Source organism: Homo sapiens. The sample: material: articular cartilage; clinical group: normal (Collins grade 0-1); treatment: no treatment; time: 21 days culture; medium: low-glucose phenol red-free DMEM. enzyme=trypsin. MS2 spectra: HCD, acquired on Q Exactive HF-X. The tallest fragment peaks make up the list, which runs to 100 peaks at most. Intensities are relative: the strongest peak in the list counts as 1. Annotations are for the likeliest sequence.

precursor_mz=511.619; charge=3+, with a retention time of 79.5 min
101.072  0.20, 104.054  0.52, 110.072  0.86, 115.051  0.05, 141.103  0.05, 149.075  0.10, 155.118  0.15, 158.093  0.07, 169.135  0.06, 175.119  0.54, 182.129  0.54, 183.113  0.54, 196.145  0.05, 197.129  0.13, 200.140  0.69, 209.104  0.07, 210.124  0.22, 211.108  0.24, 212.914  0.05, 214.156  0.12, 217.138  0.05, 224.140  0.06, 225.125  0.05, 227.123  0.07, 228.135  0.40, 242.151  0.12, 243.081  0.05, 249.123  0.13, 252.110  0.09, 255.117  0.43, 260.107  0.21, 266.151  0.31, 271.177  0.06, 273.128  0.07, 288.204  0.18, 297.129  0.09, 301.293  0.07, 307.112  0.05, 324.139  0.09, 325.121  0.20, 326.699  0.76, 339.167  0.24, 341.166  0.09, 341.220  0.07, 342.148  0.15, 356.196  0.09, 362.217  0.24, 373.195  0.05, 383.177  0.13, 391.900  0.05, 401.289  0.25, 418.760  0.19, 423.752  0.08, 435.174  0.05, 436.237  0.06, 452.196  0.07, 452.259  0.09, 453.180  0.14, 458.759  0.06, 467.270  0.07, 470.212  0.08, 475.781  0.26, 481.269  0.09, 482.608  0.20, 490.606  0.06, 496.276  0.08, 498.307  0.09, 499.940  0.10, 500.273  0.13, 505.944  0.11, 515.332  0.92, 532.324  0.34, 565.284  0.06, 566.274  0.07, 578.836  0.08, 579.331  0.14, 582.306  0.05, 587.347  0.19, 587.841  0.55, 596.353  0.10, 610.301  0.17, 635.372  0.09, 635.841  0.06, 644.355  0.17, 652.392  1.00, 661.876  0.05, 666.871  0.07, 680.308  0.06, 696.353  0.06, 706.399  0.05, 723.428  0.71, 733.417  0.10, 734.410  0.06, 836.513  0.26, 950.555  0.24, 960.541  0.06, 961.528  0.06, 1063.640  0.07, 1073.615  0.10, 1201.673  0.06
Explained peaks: {"175.12": "y(1) +R", "288.20": "y(2) +L", "401.29": "y(3) +I", "515.33": "y(4) +N", "652.39": "y(5) +H", "326.70": "y(5)(2+)", "723.43": "y(6) +A", "362.22": "y(6)(2+)", "836.51": "y(7) +L", "418.76": "y(7)(2+)", "950.56": "y(8) +N", "475.78": "y(8)(2+)", "1063.64": "y(9) +L", "532.32": "y(9)(2+)", "596.35": "y(10)(2+) +Q", "661.88": "y(11)(2+) +M", "211.11": "b(2) +N[Ammonia-loss]L", "342.15": "b(3) +M", "470.21": "b(4) +Q", "158.09": "y(1)-NH3", "271.18": "y(2)-NH3", "498.31": "y(4)-NH3", "706.40": "y(6)-NH3", "467.27": "y(8)-NH3(2+)", "587.84": "y(10)-NH3(2+)", "324.14": "b(3)-H2O", "325.12": "b(3)-NH3", "452.20": "b(4)-H2O", "453.18": "b(4)-NH3", "565.28": "b(5)-H2O", "680.31": "b(6)-NH3", "183.11": "a(2)", "505.94": "parent-NH3(3+)", "200.14": "internal-LN-CO", "209.10": "internal-AH", "214.16": "internal-QL-CO", "228.14": "internal-LN", "242.15": "internal-QL", "252.11": "internal-HN", "260.11": "internal-MQ", "341.22": "internal-LNL", "356.20": "internal-QLN", "101.07": "imm(Q)", "104.05": "imm(M)", "110.07": "imm(H)"}
Interpretation: N[Ammonia-loss]LMQLNLAHNILR
ID confidence: 55%
Could also be: NLMQ[Ammonia-loss]LNLAHNILR [15%]
Neutral mass: 1531.835 Da